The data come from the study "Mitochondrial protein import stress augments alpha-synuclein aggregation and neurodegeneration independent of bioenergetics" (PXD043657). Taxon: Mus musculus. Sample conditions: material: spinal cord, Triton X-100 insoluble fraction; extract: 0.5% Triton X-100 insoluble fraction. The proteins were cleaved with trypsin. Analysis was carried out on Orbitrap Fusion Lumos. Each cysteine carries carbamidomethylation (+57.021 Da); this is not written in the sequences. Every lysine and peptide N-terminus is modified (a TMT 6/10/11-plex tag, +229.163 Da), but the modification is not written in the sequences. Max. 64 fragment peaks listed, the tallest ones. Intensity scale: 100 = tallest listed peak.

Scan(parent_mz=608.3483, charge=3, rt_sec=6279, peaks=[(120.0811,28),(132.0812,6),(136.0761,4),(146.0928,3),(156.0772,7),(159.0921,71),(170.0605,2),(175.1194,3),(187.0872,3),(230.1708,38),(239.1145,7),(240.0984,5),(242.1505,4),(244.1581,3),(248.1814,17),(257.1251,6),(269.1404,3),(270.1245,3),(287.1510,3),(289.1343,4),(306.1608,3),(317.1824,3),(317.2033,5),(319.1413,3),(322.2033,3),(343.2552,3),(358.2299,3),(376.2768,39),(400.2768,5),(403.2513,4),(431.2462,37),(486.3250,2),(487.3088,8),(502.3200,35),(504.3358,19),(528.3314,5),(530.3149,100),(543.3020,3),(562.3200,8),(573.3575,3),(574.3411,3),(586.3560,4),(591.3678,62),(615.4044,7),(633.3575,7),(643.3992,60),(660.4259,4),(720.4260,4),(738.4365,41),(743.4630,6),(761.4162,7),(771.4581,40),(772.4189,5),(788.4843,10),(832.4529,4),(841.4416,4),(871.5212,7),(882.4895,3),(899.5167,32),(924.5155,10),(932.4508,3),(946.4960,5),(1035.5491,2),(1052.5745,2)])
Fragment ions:
- 376.28: y1
- 504.34: y2
- 591.37: y3
- 738.44: y4
- 924.52: y5
- 1052.57: y6
- 317.20: b1
- 431.25: b2
- 530.31: b3
- 643.40: b4
- 771.46: b5
- 899.52: b6
- 486.33: y2-18
- 487.31: y2-17
- 244.16: y2-17^2
- 573.36: y3-18
- 574.34: y3-17
- 720.43: y4-18
- 1035.55: y6-17
- 882.49: b6-17
- 403.25: a2
- 502.32: a3
- 615.40: a4
- 743.46: a5
- 871.52: a6
- 242.15: int. IQ
- 257.13: int. QQ
- 120.08: imm(F)
- 159.09: imm(W)
- 230.17: intact tag
ID: SNVIQQWFSQK
Conf.: almost certain, 99%
Mods: only the fixed ones
Elemental formula: C78[13C]8H133N19[15N]2O22
Matched intensity: 81%
Protein's organism: Mus musculus
Measured neutral mass: 1822.023 Da